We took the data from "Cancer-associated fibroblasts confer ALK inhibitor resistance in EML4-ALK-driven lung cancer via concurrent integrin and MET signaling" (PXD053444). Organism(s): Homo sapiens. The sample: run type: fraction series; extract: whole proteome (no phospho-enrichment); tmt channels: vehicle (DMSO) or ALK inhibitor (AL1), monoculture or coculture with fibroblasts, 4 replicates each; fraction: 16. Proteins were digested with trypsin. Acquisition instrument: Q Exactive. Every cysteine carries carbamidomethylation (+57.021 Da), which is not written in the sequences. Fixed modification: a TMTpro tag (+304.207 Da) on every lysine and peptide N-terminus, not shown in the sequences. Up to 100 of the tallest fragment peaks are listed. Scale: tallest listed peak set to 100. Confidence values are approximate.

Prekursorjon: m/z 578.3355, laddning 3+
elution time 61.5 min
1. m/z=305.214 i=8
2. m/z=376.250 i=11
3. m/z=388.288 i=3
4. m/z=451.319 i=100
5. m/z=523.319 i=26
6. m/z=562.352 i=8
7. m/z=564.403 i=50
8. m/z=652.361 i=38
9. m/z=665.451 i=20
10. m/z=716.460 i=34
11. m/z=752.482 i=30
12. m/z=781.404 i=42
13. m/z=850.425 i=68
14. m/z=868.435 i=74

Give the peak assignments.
{"451.319": "y1", "564.403": "y2", "665.451": "y3", "752.482": "y4", "376.250": "b1", "523.319": "b2", "652.361": "b3", "781.404": "b4", "868.435": "b5", "850.425": "b5-18", "305.214": "tag ion"}

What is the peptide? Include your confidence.
AFEESLSTLK
Match probability: 0.99

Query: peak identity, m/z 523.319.
m/z 523.319, ion b2, the first 2 residues (AF), charge 1+.

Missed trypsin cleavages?
No missed cleavages.

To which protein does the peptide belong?
Endothelin-converting enzyme 1 (ECE1, P42892), residues 474 to 483.

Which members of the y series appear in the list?
y1, y2, y3 and y4.